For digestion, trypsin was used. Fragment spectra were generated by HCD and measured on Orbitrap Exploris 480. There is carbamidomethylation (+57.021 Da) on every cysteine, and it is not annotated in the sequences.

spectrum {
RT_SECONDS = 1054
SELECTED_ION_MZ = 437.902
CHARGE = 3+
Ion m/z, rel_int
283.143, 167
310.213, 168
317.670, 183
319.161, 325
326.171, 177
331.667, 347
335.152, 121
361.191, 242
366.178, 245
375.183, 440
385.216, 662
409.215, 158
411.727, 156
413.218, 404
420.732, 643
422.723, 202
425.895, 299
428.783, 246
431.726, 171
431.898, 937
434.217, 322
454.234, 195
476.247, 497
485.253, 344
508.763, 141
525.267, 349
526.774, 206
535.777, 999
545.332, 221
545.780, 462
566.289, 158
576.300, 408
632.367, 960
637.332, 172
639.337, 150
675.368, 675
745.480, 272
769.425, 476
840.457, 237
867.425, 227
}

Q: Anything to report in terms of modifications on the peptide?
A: Nope.

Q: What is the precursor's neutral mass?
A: M = (m/z − 1.00728) × 3 = 1310.684 Da.

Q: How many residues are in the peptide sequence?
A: 12 amino acid residues.

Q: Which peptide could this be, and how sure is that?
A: QLTEAHSLLDGK
Match probability: 99%

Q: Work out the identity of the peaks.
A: {"319.161": "y3", "326.171": "b3-NH3", "331.667": "b6-H2O^2", "375.183": "b7-H2O^2", "385.216": "y7^2", "411.727": "y8-H2O^2", "420.732": "y8^2", "431.726": "b8-H2O^2", "431.898": "precursor-H2O^3", "454.234": "b4-H2O", "476.247": "y9-H2O^2", "485.253": "y9^2", "525.267": "b5-H2O", "526.774": "y10-H2O^2", "535.777": "y10^2", "545.332": "y5", "545.780": "b10-H2O^2", "632.367": "y6", "769.425": "y7", "840.457": "y8"}

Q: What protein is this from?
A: Chemotaxis protein CheW (cheW, Q1D8X1), residues 16 to 27.

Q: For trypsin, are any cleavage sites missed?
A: It has none.